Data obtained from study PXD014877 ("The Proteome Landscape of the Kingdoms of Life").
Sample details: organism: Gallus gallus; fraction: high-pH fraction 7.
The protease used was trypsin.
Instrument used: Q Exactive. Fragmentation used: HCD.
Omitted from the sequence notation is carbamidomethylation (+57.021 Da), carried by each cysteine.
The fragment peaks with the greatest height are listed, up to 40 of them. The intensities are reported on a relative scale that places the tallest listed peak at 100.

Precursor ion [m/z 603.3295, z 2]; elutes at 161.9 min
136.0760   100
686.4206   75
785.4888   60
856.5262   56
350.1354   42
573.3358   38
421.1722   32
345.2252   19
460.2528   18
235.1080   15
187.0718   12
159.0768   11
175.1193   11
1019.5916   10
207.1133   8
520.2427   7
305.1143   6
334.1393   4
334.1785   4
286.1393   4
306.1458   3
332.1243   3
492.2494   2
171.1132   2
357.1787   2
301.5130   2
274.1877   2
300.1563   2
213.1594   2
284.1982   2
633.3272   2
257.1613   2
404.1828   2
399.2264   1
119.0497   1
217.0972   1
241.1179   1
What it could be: {"DAYAVLLDAVR": 0.99}
Mods: none
Calculated mass: 1204.6452 Da
Error: -0.6 ppm
Share of listed intensity explained: 97%
Backbone bonds with an ion: 9 of 10
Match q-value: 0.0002
Taxon: Gallus gallus
Neutral mass: 1204.644 Da
Identified fragments: 136.0760 imm(Y), 159.0768 a(2), 171.1132 internal AV, 175.1193 y(1), 187.0718 b(2), 207.1133 internal AY-CO, 213.1594 internal VL, 235.1080 internal AY, 257.1613 y(2)-NH3, 274.1877 y(2), 284.1982 internal AVL, 286.1393 internal DAV, 300.1563 internal LDA, 306.1458 internal AYA, 332.1243 b(3)-H2O, 334.1785 internal YAV, 345.2252 y(3), 350.1354 b(3), 399.2264 internal LDAV, 421.1722 b(4), 460.2528 y(4), 492.2494 a(5), 520.2427 b(5), 573.3358 y(5), 633.3272 b(6), 686.4206 y(6), 785.4888 y(7), 856.5262 y(8), 1019.5916 y(9)